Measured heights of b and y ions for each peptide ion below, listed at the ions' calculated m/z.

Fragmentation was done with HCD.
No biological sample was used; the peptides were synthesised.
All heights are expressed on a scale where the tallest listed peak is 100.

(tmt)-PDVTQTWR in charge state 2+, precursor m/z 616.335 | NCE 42
175.119 80 y1
361.198 17 y2
442.250 100 b2
462.246 8 y3
541.318 36 b3
590.305 7 y4
642.366 30 b4
691.352 10 y5
770.425 34 b5
790.421 63 y6
871.472 13 b6
905.448 9 y7

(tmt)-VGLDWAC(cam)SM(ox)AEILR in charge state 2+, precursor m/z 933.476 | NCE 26
175.119 22 y1
288.203 4 y2
329.239 32 b1
386.260 8 b2
401.287 13 y3
499.344 18 b3
530.330 2 y4
601.367 2 y5
614.371 100 b4
800.450 11 b5
835.434 4 y7
871.488 13 b6
995.465 6 y8
1031.518 7 b7
1066.502 8 y9
1118.550 3 b8
1252.581 44 y10
1265.586 2 b9
1336.623 2 b10
1367.608 8 y11
1465.665 6 b11
1480.692 2 y12
1537.714 12 y13
1578.749 3 b12

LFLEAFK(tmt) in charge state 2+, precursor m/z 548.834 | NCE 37
261.160 84 b2
374.244 8 b3
376.276 62 y1
523.344 76 y2
594.381 100 y3
723.424 74 y4
836.508 47 y5
983.576 3 y6

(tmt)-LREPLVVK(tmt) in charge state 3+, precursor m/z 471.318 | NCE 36
238.176 2 y2++
250.181 31 b2++
314.703 36 b3++
343.254 7 b1
344.252 1 y4++
363.229 11 b4++
376.276 68 y1
392.778 1 y5++
419.771 23 b5++
469.305 24 b6++
475.344 100 y2
499.355 4 b2
518.839 10 b7++
535.350 3 y7++
574.413 56 y3
687.497 10 y4
725.451 1 b4
784.549 33 y5
838.535 10 b5
913.592 3 y6
937.603 14 b6
1036.672 6 b7